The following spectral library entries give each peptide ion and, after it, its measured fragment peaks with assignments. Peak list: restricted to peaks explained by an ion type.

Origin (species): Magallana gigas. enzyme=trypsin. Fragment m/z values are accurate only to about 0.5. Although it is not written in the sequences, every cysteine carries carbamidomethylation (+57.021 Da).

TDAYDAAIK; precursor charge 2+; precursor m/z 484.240
147.12[2%][y1+] 189.07[9%][a2+] 217.08[42%][b2+] 260.26[3%][y2+] 288.15[14%][b3+]
331.34[2%][y3+] 402.34[4%][y4+] 423.23[4%][a4+] 433.29[6%][b4-H2O+] 434.36[2%][b4-H2O+ iso1]
475.08[97%][precursor-H2O++] 517.26[24%][y5+] 518.27[7%][y5+ iso1] 548.17[2%][b5-H2O+] 566.33[3%][b5+]
680.35[37%][y6+] 681.39[11%][y6+ iso1] 690.29[2%][b7-H2O+] 708.29[2%][b7+] 751.41[100%][y7+]
752.41[31%][y7+ iso1] 803.34[5%][b8-H2O+] 804.35[2%][b8-H2O+ iso1] 821.40[5%][b8+] 822.38[2%][b8+ iso1]
866.47[4%][y8+] 867.41[2%][y8+ iso1]
Probability: 99%